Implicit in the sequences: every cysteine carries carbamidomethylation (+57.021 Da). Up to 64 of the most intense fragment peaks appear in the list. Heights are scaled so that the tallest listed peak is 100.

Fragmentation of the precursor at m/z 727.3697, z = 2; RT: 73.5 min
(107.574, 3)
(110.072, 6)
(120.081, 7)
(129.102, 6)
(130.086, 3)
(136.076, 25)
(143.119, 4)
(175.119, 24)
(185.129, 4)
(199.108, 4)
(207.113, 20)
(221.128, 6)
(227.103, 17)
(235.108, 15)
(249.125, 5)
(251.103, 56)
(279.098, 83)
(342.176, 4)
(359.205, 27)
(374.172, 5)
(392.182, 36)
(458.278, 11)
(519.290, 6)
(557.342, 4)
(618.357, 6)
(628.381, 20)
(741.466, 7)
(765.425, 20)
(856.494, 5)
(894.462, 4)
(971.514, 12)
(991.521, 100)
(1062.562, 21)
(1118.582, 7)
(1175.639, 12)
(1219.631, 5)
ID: AYTFDDIAVVPSR, probability 0.99
Calculated monoisotopic mass: 1452.7249 Da
Intensity explained: 32%
Backbone bonds with an ion: 10 of 12
Residues whose order the peaks leave open: A1-Y2, P11-S12
Fragment annotation: F immonium at 120.081, Y immonium at 136.076, y1 at 175.119, a2 at 207.113, b2 at 235.108, y3-NH3 at 342.176, y3 at 359.205, y4 at 458.278, y5 at 557.342, y6 at 628.381, y7 at 741.466, y8 at 856.494, y9 at 971.514, y10 at 1118.582, y11 at 1219.631
Apparently also in the isolation window: DYLAPEFVTATAR [z=2] - b2 at 279.098, b3 at 392.182, y5 at 519.290, y6 at 618.357, y7 at 765.425, y9 at 991.521, y10 at 1062.562, y11 at 1175.639

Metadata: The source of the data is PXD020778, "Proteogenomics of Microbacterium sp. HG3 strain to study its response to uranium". The sample comes from Microbacterium sp. Digest: trypsin. The peptides were measured on Q Exactive HF.